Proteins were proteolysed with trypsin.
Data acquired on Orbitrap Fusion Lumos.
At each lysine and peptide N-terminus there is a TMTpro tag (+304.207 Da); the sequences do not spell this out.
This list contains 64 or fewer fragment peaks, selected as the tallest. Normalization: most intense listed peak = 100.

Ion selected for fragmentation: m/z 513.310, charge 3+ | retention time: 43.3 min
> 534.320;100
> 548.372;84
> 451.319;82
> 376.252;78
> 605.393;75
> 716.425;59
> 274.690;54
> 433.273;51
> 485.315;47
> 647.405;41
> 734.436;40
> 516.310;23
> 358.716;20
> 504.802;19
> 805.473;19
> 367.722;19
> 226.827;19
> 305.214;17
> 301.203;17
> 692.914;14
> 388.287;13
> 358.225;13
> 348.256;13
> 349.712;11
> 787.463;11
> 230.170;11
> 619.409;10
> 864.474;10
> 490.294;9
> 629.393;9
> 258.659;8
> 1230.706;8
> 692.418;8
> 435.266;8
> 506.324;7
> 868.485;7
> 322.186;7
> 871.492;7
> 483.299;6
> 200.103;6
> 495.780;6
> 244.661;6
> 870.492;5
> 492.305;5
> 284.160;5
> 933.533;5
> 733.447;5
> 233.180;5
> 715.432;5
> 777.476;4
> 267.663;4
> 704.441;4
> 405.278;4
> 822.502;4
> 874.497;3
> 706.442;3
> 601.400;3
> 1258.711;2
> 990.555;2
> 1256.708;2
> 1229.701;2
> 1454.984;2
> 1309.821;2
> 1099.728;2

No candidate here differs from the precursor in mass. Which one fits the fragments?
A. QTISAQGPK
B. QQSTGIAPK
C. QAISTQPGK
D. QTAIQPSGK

Answer: A
Matched b and y ion counts: 12 for A, 6 for B, 6 for C and 4 for D.

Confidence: confident, 99%
Peak identities:
* 534.320 = b2
* 548.372 = y2
* 451.319 = y1
* 605.393 = y3
* 716.425 = b4-H2O
* 274.690 = y2++
* 433.273 = b1
* 647.405 = b3
* 734.436 = b4
* 516.310 = b2-H2O
* 358.716 = y4-NH3++
* 805.473 = b5
* 305.214 = whole tag
* 787.463 = b5-H2O
* 619.409 = a3
* 629.393 = b3-H2O
* 506.324 = a2
* 200.103 = AQ internal
* 933.533 = b6
* 733.447 = y4
* 777.476 = a5
* 405.278 = a1
* 874.497 = y6-NH3
* 706.442 = a4
* 990.555 = b7